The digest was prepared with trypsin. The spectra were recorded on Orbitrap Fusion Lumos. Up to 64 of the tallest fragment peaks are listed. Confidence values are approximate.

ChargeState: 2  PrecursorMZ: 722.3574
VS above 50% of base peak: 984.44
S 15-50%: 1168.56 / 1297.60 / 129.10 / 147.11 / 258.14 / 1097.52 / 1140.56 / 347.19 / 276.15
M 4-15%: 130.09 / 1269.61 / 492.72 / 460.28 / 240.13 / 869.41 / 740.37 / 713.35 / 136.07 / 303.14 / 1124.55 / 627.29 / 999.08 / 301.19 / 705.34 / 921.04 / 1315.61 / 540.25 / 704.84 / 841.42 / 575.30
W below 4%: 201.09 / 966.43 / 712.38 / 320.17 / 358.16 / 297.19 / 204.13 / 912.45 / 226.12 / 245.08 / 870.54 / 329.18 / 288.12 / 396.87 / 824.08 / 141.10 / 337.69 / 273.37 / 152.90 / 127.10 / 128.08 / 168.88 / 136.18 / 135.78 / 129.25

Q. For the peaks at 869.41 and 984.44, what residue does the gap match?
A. Difference 115.03, in line with aspartate (D) (residue mass 115.03).

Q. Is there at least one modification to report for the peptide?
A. Negative.

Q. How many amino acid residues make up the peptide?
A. Its length is 12 residues.

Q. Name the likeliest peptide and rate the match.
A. YRGYSIEDLAEK (prob. 99%)

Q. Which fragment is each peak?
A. 129.10 (y1-H2O), 130.09 (y1-NH3), 136.07 (imm Y), 147.11 (y1), 201.09 (internal-AE), 245.08 (internal-ED), 258.14 (y2-H2O), 276.15 (y2), 303.14 (b2-NH3), 320.17 (b2), 329.18 (y3-H2O), 347.19 (y3), 358.16 (internal-IED), 460.28 (y4), 492.72 (b8++), 540.25 (b4), 575.30 (y5), 627.29 (b5), 712.38 (a6), 713.35 (precursor-H2O++), 740.37 (b6), 841.42 (a7), 869.41 (b7), 966.43 (b8-H2O), 984.44 (b8), 1097.52 (b9), 1124.55 (y10), 1140.56 (a10), 1168.56 (b10), 1269.61 (a11), 1297.60 (b11)